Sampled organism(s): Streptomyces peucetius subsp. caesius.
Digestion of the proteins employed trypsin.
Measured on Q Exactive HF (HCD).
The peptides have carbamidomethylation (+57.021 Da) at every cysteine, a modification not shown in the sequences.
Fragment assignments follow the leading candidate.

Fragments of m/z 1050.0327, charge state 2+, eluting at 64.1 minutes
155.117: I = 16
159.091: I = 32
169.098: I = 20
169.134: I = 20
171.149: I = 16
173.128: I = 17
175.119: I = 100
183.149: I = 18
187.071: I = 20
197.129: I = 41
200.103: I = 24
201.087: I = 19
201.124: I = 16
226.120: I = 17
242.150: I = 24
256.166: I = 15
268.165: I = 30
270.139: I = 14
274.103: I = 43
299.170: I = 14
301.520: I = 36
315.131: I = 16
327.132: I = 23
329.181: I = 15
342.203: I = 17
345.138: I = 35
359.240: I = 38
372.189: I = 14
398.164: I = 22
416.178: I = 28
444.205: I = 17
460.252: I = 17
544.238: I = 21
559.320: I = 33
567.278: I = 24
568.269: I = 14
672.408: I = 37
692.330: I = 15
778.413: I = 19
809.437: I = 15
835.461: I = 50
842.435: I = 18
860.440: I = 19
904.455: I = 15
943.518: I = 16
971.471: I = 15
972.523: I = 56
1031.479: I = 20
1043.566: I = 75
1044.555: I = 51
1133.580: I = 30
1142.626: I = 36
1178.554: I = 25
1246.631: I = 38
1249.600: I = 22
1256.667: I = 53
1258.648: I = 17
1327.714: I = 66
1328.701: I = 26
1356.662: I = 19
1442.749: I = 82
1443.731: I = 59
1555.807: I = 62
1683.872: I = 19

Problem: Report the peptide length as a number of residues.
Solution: 20 residues.

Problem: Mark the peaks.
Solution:
175.12 → y1
187.07 → int(DA)
200.10 → int(AQ)
201.09 → int(AE)
242.15 → int(QL)
274.10 → int(ASD)
315.13 → int(DAQ)
327.13 → b4-H2O
345.14 → b4
359.24 → y3
398.16 → b5-H2O
416.18 → b5
544.24 → b6
559.32 → y5
672.41 → y6
778.41 → y14 2+
835.46 → y7
842.44 → y15 2+
972.52 → y8
1043.57 → y9
1142.63 → y10
1256.67 → y11
1327.71 → y12
1442.75 → y13
1555.81 → y14
1683.87 → y15

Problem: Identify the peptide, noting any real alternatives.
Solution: AASDAQLDANVAHYLAEALR
Confidence: very high, 99%

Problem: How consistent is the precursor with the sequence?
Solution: That is an error of +3.1 ppm, since the calculated m/z is 1050.0294.